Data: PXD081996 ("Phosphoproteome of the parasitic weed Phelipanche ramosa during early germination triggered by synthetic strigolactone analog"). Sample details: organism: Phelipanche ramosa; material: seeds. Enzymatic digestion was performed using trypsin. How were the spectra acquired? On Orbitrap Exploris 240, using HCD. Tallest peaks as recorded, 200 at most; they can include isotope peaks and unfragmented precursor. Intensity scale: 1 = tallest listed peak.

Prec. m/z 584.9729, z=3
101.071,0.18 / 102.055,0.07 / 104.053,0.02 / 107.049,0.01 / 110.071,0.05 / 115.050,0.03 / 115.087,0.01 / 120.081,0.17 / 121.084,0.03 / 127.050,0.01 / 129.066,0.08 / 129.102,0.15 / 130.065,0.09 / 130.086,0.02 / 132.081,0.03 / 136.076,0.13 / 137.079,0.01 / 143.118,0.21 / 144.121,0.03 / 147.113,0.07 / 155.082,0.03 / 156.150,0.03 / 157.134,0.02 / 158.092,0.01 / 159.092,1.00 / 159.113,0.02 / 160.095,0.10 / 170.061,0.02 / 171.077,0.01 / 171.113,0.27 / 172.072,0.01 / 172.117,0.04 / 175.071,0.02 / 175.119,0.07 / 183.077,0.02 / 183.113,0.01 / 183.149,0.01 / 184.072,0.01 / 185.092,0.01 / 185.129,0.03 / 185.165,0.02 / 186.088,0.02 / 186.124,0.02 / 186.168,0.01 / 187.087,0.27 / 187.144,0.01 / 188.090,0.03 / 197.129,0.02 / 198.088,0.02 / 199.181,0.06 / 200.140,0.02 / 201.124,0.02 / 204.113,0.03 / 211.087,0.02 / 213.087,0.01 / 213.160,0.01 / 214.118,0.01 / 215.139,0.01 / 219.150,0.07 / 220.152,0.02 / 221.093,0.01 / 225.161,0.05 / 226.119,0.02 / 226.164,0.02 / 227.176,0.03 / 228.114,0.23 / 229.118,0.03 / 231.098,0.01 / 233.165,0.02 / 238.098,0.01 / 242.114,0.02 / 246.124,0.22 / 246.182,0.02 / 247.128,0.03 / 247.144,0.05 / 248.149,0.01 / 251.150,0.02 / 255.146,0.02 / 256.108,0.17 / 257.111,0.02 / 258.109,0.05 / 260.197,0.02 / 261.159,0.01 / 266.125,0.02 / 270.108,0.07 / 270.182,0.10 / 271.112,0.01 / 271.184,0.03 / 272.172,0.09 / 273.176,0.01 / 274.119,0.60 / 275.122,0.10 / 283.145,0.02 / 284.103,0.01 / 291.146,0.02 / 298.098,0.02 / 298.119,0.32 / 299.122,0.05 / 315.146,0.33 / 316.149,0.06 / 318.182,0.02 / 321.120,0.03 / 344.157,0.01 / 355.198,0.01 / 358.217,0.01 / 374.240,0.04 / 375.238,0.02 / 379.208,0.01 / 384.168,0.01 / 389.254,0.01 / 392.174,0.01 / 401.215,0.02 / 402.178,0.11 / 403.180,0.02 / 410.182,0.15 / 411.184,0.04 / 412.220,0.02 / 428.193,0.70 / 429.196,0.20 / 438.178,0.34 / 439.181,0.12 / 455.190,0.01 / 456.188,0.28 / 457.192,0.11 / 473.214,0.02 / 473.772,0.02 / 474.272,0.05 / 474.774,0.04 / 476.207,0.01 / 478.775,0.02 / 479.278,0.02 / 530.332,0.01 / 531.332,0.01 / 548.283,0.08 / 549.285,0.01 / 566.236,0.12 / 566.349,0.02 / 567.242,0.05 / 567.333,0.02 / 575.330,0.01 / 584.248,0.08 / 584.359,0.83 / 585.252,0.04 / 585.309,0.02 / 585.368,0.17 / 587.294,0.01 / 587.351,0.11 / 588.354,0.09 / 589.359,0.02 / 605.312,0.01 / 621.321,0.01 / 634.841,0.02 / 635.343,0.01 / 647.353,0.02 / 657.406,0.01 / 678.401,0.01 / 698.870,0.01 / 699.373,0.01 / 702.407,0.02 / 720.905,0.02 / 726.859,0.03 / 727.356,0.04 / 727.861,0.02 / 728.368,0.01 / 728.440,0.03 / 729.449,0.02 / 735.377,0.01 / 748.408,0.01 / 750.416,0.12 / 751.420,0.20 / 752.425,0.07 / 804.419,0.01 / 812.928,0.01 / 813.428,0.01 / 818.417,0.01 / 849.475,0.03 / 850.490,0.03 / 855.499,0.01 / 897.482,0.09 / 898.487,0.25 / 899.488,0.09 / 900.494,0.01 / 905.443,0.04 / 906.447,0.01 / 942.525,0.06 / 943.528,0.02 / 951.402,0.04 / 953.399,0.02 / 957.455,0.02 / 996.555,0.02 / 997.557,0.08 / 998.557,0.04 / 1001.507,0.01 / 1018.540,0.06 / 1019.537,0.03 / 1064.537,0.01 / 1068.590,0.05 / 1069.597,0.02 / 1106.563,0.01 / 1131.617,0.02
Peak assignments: a2+ = 101.07, immonium E = 102.06, immonium H = 110.07, immonium F = 120.08, immonium F isotope = 121.08, b2+ = 129.07, y1-NH3+ = 158.09, y1+ = 175.12, y2-NH3+ = 255.15, b3+ = 258.11, y2+ = 272.17, y2+ isotope = 273.18, y3+ = 401.22, y4+ = 548.28, y4+ isotope = 549.29, y11++ = 634.84, y11++ isotope = 635.34, y5+ = 647.35, y13++ = 698.87, y13++ isotope = 699.37, b8+ = 735.38, y14++ = 748.41, y15-NH3++ = 804.42, y15++ = 812.93, y15++ isotope = 813.43, y7+ = 818.42, y8+ = 905.44, y8+ isotope = 906.45, y9-NH3+ = 1001.51, y9+ = 1018.54, y9+ isotope = 1019.54, b12+ = 1106.56, y10+ = 1131.62
Putative peptide: GAEVGAHILSGNVFEPR, probability 90%
PTMs: none; Chemical formula: C77H121N23O24; Theoretical neutral mass: 1751.8955 Da; Error: +0.8 ppm; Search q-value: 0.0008; Measured neutral mass: 1751.897 Da; Residues whose order the peaks leave open: G1-A2, G5-A6, G11-N12